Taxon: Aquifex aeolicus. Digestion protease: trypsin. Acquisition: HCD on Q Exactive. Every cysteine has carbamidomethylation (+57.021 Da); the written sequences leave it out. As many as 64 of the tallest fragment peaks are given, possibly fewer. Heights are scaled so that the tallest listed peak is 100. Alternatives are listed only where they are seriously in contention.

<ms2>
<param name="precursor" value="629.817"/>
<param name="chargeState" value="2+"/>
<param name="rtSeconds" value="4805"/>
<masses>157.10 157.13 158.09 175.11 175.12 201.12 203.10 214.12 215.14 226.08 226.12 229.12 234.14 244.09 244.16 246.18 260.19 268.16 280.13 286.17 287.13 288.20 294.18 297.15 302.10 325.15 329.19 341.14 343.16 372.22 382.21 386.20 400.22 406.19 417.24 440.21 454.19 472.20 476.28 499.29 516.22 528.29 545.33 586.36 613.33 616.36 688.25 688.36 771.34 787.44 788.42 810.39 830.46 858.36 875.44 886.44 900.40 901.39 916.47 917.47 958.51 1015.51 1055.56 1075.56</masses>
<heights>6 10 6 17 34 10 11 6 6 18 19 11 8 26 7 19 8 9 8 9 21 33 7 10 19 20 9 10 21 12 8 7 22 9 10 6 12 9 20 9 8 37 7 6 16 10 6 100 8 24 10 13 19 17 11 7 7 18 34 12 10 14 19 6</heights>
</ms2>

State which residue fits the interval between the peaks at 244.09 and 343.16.
A gap of 99.07 fits valine (V), residue mass 99.07.

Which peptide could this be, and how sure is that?
ENVEVPDSLTR (0.99)

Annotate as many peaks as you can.
158.09 y1-17; 175.12 y1; 226.08 b2-18; 244.09 b2; 325.15 b3-18; 343.16 b3; 372.22 y3-17; 454.19 b4-18; 472.20 b4; 476.28 y4; 688.36 y6; 787.44 y7; 916.47 y8

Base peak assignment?
The peak at m/z 688.36 is the ion y6, which here means the last 6 residues (PDSLTR), charge 1+.